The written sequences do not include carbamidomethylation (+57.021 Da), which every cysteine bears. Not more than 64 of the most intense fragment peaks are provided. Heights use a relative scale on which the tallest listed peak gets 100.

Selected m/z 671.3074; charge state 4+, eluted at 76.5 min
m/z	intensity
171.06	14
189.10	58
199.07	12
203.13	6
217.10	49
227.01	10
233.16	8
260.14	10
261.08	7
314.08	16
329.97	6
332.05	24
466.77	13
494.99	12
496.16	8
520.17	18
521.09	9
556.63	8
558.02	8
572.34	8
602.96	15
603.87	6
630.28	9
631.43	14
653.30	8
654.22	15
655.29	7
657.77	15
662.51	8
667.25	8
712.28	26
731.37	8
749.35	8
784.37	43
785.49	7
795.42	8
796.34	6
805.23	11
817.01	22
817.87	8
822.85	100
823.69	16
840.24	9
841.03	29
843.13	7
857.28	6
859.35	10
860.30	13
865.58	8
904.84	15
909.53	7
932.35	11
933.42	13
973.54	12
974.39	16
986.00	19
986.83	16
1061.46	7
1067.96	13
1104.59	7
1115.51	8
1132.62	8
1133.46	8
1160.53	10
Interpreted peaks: 260.14 is y2 +IK | 520.17 is y4 +PY | 795.42 is y6 +FQ | 932.35 is y7 +H | 466.77 is y7++ | 1061.46 is y8 +E | 1132.62 is y9 +A | 805.23 is y13++ | 904.84 is y15++ +KA | 986.00 is y16++ +Y | 1067.96 is y17++ +Y | 712.28 is y17+++ | 784.37 is y19+++ +SE | 822.85 is y20+++ +D | 865.58 is y21+++ +E | 217.10 is b2 +SE | 332.05 is b3 +D | 630.28 is y5-H2O | 1115.51 is y9-NH3 | 199.07 is b2-H2O | 314.08 is b3-H2O | 189.10 is a2 | 974.39 is a8 | 657.77 is y16+++ or y11-H2O++ | 521.09 is y4 iso1
ID: SEDSEYYKAFEEAAEHFQPYIK as its M+1 isotope (probable, 85%)
Elemental formula: C123H169N27O41
Calculated mass: 2680.1969 Da
Cleavages seen: 13 of 21
Species: Homo sapiens
Precursor neutral mass: 2681.200 Da (M+1 peak)
Order not shown by the fragments: S4-E5, K8-A9, F10-A13, F17-Q18, P19-Y20, I21-K22

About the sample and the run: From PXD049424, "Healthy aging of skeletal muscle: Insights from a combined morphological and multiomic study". The sample was prepared from Homo sapiens. The protease here was trypsin. Data were collected with HCD fragmentation on Orbitrap Fusion Lumos. The fragment scans are low resolution (about ±0.5 m/z).